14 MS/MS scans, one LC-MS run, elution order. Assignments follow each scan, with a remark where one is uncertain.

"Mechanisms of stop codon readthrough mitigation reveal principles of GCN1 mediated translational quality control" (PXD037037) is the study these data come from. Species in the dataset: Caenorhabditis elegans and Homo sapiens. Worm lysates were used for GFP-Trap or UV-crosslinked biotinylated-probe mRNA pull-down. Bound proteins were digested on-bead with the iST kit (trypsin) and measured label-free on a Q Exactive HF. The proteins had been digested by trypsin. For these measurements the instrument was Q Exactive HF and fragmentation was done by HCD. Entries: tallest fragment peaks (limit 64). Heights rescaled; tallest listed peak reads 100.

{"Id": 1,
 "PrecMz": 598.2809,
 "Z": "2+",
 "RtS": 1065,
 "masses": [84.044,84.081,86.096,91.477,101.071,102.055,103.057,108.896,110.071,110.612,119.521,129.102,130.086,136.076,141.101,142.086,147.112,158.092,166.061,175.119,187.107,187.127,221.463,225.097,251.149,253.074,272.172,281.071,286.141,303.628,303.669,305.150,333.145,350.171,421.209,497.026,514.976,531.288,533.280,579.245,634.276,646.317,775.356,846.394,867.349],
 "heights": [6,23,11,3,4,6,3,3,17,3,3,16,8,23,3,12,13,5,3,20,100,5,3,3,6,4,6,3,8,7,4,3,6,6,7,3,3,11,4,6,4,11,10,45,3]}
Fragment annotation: 175.119 y1; 531.288 y4; 646.317 y5; 775.356 y6; 846.394 y7; 350.171 b2; 421.209 b3; 333.145 b5 2+; 158.092 y1-NH3; 84.044 E-H2O immonium; 101.071 Q immonium; 102.055 E immonium; 136.076 Y immonium
ID: YK[Carboxymethyl]AEDEVQR (likely)

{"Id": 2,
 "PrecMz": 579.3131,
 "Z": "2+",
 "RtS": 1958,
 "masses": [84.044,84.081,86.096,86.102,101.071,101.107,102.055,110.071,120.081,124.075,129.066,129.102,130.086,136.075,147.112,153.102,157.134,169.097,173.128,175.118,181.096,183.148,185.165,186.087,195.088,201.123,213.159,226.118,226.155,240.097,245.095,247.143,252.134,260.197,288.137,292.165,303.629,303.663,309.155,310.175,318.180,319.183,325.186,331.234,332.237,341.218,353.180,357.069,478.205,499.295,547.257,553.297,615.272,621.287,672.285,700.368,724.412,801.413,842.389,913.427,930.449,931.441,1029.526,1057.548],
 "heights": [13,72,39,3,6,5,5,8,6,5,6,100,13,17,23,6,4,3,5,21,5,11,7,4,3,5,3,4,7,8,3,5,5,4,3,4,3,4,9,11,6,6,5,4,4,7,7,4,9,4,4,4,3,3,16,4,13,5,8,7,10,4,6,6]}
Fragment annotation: 147.112 y1; 310.175 y2; 553.297 y5; 700.368 y6; 801.413 y7; 930.449 y8; 1029.526 y9; 129.102 y1-H2O; 130.086 y1-NH3; 292.165 y2-H2O; 913.427 y8-NH3; 101.107 a1; 84.044 E-H2O immonium; 84.081 K-NH3 immonium; 102.055 E immonium; 120.081 F immonium; 136.075 Y immonium
ID: KVETFSGVYK (near certain)
Mass error: -1.0 ppm | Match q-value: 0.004

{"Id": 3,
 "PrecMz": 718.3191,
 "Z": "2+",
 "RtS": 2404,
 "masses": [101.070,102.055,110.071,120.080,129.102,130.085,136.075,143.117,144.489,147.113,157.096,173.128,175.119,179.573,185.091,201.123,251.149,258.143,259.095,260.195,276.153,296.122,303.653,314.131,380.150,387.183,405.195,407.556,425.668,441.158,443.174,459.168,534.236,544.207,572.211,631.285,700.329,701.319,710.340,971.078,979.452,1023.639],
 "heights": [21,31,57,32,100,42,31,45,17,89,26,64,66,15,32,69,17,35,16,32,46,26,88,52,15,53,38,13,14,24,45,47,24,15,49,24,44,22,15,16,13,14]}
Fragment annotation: 147.113 y1; 260.195 y2; 185.091 b2; 314.131 b3; 443.174 b4; 572.211 b5; 129.102 y1-H2O; 130.085 y1-NH3; 296.122 b3-H2O; 157.096 a2; 102.055 E immonium
ID: SPEEEEEEDVLK with an M+3 precursor (near certain)
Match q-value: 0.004

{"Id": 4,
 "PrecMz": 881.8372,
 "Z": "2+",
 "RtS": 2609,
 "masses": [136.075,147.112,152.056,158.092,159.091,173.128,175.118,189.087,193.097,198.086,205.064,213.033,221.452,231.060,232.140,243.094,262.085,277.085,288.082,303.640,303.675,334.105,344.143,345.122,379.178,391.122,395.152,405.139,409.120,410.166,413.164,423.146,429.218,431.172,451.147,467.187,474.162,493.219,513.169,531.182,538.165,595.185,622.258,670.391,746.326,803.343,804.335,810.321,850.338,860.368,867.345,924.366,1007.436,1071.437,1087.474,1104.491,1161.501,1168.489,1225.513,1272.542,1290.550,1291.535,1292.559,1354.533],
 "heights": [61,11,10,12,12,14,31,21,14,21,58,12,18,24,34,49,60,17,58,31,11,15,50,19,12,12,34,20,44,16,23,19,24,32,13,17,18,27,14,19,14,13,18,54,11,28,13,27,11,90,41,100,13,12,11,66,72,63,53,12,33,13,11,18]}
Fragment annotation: 175.118 y1; 232.140 y2; 379.178 y3; 493.219 y4; 622.258 y5; 810.321 y7; 867.345 y8; 924.366 y9; 1071.437 y10; 1168.489 y11; 1225.513 y12; 1354.533 y13; 409.120 b4; 538.165 b5; 595.185 b6; 158.092 y1-NH3; 429.218 y4-CH4SO; 746.326 y7-CH4SO; 803.343 y8-CH4SO; 860.368 y9-CH4SO; 1007.436 y10-CH4SO; 1104.491 y11-CH4SO; 1290.550 y13-CH4SO
ID: MGGM[Dioxidation]EGPFGGGMENM[Oxidation]GR (likely) or M[Dioxidation]GGMEGPFGGGMENM[Oxidation]GR (long shot)

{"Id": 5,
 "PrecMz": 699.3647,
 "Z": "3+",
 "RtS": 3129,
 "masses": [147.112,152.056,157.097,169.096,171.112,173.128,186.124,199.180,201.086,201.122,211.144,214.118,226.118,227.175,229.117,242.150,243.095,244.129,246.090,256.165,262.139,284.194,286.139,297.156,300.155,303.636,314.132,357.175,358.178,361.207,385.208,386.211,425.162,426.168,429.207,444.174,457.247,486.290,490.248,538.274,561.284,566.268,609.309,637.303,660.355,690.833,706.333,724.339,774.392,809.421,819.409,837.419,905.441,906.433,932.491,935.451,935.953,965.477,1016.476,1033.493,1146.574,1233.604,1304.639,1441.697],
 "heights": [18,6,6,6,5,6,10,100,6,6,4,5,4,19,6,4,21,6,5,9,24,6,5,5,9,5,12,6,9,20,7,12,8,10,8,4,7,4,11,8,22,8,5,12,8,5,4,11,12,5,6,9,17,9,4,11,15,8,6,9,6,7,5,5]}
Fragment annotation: 147.112 y1; 262.139 y2; 361.207 y3; 490.248 y4; 561.284 y5; 660.355 y6; 774.392 y7; 905.441 y8; 1033.493 y9; 1146.574 y10; 1233.604 y11; 1304.639 y12; 1441.697 y13; 935.451 y17 2+; 227.175 b2; 284.194 b3; 244.129 y2-H2O; 1016.476 y9-NH3; 932.491 b9-H2O; 199.180 a2; 171.112 int IG; 173.128 int SI-CO; 186.124 int NV-CO; 201.086 int AE; 201.122 int SI; 214.118 int NV; 229.117 int EV; 242.150 int IQ; 246.090 int MN; 300.155 int VAE; 429.207 int GAK[Carbamidomethyl]D; 935.953 y17 2+ M+1
ID: IIGAK[Carbamidomethyl]DHASIQMNVAEVDK (likely) or IIGAKDH[Carbamidomethyl]ASIQMNVAEVDK (long shot)

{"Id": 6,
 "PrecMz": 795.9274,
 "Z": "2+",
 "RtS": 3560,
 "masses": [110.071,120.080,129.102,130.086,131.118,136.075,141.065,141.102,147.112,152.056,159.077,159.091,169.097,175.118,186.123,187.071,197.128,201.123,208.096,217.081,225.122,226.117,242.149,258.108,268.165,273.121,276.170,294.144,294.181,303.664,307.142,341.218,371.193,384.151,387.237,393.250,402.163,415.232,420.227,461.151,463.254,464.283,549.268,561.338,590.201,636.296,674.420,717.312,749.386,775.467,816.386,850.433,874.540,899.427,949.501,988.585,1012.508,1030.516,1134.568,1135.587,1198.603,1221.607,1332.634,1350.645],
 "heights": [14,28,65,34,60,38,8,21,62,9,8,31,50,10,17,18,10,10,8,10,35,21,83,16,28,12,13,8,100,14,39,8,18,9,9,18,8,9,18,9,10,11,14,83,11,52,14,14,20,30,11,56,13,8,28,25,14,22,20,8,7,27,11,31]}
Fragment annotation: 147.112 y1; 294.181 y2; 393.250 y3; 464.283 y4; 561.338 y5; 674.420 y6; 775.467 y7; 874.540 y8; 988.585 y9; 187.071 b2; 717.312 b7; 816.386 b8; 1030.516 b10; 1198.603 b12; 129.102 y1-H2O; 130.086 y1-NH3; 276.170 y2-H2O; 899.427 b9-H2O; 1012.508 b10-H2O; 159.077 a2; 268.165 int PAV; 415.232 int PAVF; 120.080 F immonium
ID: GESSGK[Carbamidomethyl]NVTLPAVFK (likely)

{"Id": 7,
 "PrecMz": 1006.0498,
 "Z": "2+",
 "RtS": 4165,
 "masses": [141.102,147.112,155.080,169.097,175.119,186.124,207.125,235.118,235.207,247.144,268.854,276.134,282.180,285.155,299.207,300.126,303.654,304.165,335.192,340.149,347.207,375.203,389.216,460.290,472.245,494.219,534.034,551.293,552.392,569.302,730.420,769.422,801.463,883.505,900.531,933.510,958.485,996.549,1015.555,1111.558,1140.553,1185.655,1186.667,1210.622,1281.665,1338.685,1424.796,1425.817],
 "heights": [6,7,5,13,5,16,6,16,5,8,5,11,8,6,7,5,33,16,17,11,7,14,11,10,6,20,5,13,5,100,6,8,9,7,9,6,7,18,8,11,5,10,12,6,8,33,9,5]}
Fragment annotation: 147.112 y1; 335.192 y3; 472.245 y4; 569.302 y5; 769.422 y7; 996.549 y10; 1111.558 y11; 1210.622 y12; 1281.665 y13; 1338.685 y14; 247.144 b2; 304.165 b3; 375.203 b4; 730.420 b7; 801.463 b8; 900.531 b9; 1015.555 b10; 551.293 y5-H2O; 883.505 b9-NH3; 1424.796 b15-H2O; 347.207 a4; 207.125 int PH-CO; 235.118 int PH; 276.134 int FGA; 299.207 int LK[Carbamidomethyl]; 389.216 int FGAL
ID: VFGALK[Carbamidomethyl]GAVDGGLSIPHSTK (likely)

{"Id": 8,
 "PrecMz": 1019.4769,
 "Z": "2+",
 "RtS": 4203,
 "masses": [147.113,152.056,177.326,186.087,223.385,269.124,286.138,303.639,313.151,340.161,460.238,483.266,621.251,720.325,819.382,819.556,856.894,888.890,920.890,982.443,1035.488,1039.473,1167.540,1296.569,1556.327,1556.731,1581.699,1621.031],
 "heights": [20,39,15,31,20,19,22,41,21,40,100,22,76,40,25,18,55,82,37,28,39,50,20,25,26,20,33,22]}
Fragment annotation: nothing assigned
ID: none found

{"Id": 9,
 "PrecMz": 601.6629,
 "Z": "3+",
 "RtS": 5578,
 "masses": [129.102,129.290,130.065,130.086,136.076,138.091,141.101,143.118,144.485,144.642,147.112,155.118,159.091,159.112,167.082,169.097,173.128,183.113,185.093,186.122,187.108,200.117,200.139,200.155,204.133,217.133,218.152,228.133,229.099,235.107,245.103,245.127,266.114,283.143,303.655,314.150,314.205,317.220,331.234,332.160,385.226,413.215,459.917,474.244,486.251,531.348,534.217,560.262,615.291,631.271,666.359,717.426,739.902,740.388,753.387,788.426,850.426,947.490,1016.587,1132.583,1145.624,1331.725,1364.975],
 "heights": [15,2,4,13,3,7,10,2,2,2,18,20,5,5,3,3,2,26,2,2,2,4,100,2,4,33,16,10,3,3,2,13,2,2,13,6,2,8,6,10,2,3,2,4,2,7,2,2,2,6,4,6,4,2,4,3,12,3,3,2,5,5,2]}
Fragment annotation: 147.112 y1; 218.152 y2; 331.234 y3; 531.348 y5; 717.426 y6; 1016.587 y8; 1145.624 y9; 1331.725 y11; 739.902 y12 2+; 788.426 y13 2+; 228.133 b2; 129.102 y1-H2O; 130.086 y1-NH3; 314.205 y3-NH3; 200.139 a2; 159.112 int SV-CO; 169.097 int SV-H2O; 187.108 int SV; 217.133 int PF-CO; 235.107 int FS; 245.127 int PF; 314.150 int PFS-H2O; 332.160 int PFS; 615.291 int ENK[Carbamidomethyl]W; 159.091 W immonium
ID: NLPFSVENK[Carbamidomethyl]WSLLAK (likely)

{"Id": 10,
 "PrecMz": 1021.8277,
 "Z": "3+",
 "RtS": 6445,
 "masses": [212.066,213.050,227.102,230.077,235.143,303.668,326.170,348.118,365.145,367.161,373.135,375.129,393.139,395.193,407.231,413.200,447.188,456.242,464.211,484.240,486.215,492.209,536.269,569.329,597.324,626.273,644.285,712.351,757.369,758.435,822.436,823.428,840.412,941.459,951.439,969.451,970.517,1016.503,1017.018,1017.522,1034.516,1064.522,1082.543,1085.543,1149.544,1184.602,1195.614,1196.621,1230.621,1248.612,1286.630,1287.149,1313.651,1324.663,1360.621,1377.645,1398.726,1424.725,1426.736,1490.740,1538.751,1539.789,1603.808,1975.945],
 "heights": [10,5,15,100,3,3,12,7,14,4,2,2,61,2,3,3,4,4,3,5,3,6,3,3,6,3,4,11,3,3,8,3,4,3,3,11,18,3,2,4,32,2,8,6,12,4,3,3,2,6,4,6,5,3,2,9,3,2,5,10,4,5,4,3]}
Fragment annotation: 407.231 y3; 536.269 y4; 822.436 y6; 1034.516 y8; 1149.544 y9; 1248.612 y10; 1377.645 y11; 1490.740 y12; 1603.808 y13; 1975.945 y16; 1286.630 y22 2+; 230.077 b2; 393.139 b3; 492.209 b4; 758.435 y6-CH4SO; 970.517 y8-CH4SO; 1016.503 y8-H2O; 1085.543 y9-CH4SO; 1313.651 y11-CH4SO; 1360.621 y11-NH3; 1426.736 y12-CH4SO; 212.066 b2-H2O; 213.050 b2-NH3; 375.129 b3-H2O; 365.145 a3; 464.211 a4; 227.102 int PE; 326.170 int VPE; 373.135 int DQE; 413.200 int PEVS; 484.240 int PEVSA; 486.215 int LDQE; 597.324 int PEVSAL
ID: DNYVPEVSALDQEIIEVDPDTK[Carbamidomethyl]EM[Oxidation]LK (likely)

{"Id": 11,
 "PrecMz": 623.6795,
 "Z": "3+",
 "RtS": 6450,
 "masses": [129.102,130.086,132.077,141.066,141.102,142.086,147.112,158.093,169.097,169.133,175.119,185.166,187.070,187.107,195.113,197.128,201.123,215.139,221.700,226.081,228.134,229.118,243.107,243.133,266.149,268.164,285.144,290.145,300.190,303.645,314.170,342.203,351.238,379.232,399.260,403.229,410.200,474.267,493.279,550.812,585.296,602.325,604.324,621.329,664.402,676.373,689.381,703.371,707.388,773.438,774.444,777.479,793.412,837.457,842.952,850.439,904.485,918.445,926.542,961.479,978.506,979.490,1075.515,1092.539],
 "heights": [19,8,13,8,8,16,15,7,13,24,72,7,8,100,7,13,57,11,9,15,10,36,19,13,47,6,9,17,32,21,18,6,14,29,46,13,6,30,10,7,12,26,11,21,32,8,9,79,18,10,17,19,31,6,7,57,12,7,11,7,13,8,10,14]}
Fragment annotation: 175.119 y1; 290.145 y2; 403.229 y3; 474.267 y4; 602.325 y5; 703.371 y6; 850.439 y7; 978.506 y8; 1092.539 y9; 300.190 b2; 399.260 b3; 664.402 b6; 777.479 b7; 158.093 y1-NH3; 585.296 y5-NH3; 961.479 y8-NH3; 1075.515 y9-NH3; 142.086 b2-NH3 2+; 689.381 b12-H2O 2+; 141.102 int PA-CO; 169.097 int PA; 169.133 int VP-CO; 195.113 int PP; 197.128 int VP; 201.123 int LD-CO; 228.134 int IN; 229.118 int LD; 243.107 int NQ; 266.149 int PPA; 379.232 int PPAI; 493.279 int PPAIN; 621.329 int PPAINQ
ID: LK[Carboxymethyl]VPPAINQFTQALDR (likely)

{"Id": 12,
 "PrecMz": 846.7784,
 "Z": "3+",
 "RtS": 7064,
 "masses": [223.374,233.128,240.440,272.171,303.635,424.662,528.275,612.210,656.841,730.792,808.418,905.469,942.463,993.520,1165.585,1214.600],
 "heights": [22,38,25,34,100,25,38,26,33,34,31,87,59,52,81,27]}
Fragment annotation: nothing assigned
ID: unknown

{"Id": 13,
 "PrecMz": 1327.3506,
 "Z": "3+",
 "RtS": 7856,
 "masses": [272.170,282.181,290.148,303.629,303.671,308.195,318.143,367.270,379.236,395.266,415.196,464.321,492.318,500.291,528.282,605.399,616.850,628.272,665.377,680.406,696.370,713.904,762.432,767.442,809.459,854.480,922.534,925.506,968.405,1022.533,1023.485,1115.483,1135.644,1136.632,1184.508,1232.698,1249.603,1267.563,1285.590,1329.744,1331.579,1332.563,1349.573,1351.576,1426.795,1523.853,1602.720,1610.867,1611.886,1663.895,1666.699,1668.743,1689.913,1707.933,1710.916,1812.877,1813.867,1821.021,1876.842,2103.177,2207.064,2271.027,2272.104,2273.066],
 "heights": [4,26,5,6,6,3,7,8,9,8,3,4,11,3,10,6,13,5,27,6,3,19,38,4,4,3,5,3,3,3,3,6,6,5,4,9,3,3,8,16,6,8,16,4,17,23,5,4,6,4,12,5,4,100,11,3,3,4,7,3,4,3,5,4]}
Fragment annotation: 272.170 y2; 680.406 y6; 767.442 y7; 925.506 y9; 1135.644 y11; 1232.698 y12; 616.850 y12 2+; 1329.744 y13; 665.377 y13 2+; 1426.795 y14; 713.904 y14 2+; 1523.853 y15; 762.432 y15 2+; 1610.867 y16; 1707.933 y17; 854.480 y17 2+; 1821.021 y18; 628.272 b5; 968.405 b8; 1115.483 b9; 1349.573 b11; 1666.699 b14; 1876.842 b16; 1689.913 y17-H2O; 1184.508 b10-H2O; 1331.579 b11-H2O; 1332.563 b11-NH3; 1602.720 b14-CH4SO; 282.181 int LPA; 308.195 int PLP; 318.143 int PGY; 395.266 int LPAL; 415.196 int PGYP; 492.318 int PLPAL; 528.282 int PGYPL; 605.399 int PLPALI
ID: LTHM[Oxidation]EPQDFSFPGYPLPALIPSPPPPPLGTSPPLTPR with an M+2 precursor (near certain)
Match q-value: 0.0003

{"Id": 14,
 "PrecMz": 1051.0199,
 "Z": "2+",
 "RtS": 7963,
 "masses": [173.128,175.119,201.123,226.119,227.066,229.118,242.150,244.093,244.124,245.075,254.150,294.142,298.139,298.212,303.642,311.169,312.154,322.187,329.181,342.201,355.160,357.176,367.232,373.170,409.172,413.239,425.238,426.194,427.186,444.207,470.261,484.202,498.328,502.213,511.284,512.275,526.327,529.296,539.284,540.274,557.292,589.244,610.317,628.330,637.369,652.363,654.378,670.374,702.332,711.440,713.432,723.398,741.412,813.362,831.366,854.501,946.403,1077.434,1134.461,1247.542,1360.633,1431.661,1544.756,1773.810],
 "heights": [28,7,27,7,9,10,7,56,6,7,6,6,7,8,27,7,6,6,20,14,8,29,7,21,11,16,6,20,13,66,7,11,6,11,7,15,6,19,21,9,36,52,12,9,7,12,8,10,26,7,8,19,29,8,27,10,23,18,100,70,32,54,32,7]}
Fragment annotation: 373.170 y3; 502.213 y4; 589.244 y5; 702.332 y6; 831.366 y7; 946.403 y8; 1077.434 y9; 1134.461 y10; 1247.542 y11; 1360.633 y12; 1431.661 y13; 1544.756 y14; 201.123 b2; 329.181 b3; 444.207 b4; 557.292 b5; 670.374 b6; 741.412 b7; 854.501 b8; 226.119 y2-H2O; 355.160 y3-H2O; 484.202 y4-H2O; 813.362 y7-H2O; 311.169 b3-H2O; 312.154 b3-NH3; 426.194 b4-H2O; 539.284 b5-H2O; 652.363 b6-H2O; 723.398 b7-H2O; 173.128 a2; 529.296 a5; 227.066 int ED[Dehydrated]; 229.118 int DI; 242.150 int LQ; 244.093 int QD; 245.075 int DE; 298.212 int IIA; 342.201 int DII; 357.176 int LQD; 413.239 int DIIA; 470.261 int LQDI
ID: SLQDIIAILGMDELSEED[Dehydrated]K (very likely)
Mass error: -2.1 ppm